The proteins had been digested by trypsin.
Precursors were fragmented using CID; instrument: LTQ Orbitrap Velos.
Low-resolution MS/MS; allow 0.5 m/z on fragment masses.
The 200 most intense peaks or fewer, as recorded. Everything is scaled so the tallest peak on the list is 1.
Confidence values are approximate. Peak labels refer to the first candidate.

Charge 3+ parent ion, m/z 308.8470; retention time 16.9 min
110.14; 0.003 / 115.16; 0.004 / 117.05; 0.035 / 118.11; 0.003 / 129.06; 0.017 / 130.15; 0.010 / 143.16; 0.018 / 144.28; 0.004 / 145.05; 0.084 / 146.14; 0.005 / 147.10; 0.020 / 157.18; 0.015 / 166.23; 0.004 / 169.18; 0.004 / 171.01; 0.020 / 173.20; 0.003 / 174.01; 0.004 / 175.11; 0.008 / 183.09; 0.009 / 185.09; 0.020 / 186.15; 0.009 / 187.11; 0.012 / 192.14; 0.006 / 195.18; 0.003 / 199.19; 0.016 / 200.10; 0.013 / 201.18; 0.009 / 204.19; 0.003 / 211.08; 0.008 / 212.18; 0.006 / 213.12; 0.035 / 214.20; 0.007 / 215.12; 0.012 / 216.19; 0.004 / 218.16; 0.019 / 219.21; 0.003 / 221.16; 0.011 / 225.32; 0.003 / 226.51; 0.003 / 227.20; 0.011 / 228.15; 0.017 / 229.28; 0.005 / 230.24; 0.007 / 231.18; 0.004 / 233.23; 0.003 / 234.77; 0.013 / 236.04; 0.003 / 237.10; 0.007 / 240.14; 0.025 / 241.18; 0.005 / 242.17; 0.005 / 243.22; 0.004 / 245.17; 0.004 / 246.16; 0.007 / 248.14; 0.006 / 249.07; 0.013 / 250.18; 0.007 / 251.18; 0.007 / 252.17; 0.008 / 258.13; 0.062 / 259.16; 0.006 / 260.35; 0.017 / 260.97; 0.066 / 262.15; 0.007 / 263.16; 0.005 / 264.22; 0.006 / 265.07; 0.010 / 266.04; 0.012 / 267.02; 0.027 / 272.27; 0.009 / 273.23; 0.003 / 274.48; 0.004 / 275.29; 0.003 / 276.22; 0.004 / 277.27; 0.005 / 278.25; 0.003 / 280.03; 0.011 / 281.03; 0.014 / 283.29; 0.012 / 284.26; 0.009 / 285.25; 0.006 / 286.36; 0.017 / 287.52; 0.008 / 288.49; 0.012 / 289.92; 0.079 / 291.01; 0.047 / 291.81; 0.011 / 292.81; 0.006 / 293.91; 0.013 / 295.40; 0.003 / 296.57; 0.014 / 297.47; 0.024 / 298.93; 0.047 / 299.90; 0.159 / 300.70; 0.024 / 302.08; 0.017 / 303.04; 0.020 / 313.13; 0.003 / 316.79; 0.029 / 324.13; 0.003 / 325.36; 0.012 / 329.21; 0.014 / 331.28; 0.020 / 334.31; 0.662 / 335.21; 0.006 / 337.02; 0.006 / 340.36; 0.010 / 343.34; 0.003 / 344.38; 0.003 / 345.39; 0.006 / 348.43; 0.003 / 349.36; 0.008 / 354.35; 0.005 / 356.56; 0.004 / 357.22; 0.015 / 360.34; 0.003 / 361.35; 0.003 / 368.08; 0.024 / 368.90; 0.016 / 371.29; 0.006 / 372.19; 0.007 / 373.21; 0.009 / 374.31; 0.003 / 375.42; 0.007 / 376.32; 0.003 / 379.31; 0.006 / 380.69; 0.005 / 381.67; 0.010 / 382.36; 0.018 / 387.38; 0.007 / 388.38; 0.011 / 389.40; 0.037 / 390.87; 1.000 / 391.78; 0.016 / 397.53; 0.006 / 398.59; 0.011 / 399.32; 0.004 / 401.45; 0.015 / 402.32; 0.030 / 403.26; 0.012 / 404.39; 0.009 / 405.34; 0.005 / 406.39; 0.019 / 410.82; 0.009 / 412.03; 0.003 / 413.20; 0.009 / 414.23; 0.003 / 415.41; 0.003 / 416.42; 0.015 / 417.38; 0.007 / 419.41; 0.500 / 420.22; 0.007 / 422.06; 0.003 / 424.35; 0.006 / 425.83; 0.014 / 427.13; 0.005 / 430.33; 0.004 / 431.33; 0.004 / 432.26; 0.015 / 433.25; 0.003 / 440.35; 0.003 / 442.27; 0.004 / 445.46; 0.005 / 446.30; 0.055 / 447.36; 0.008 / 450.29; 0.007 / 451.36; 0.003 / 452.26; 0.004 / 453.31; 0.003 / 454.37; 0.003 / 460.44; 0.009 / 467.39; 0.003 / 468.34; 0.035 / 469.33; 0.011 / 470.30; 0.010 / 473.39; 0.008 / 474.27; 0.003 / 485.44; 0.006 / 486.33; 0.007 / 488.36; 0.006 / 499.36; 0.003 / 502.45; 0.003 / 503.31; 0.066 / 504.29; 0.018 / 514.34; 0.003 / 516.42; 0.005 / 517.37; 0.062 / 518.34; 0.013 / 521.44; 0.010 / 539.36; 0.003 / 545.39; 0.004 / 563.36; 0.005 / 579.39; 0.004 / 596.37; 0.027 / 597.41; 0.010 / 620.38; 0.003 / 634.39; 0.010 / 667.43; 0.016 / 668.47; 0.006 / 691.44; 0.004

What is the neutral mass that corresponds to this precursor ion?
With 1.00728 as the proton mass, (m/z − 1.00728) × 3 = 923.519 Da.

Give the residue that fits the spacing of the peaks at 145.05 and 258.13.
Subtraction gives 113.08, which matches the residue mass of leucine or isoleucine (L/I) (113.08).

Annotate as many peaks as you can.
117.05 = a2, 145.05 = b2, 240.14 = b3-18, 258.13 = b3, 298.93 = y5(2+), 303.04 = precursor-18(3+), 334.31 = y6(2+), 390.87 = y7(2+), 419.41 = y8(2+), 468.34 = y4, 469.33 = y4 iso1, 596.37 = y5, 597.41 = y5 iso1

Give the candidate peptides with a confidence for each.
SGLAQHIAK (prob. 0.99)

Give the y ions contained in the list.
y4, y5, y6, y7 and y8.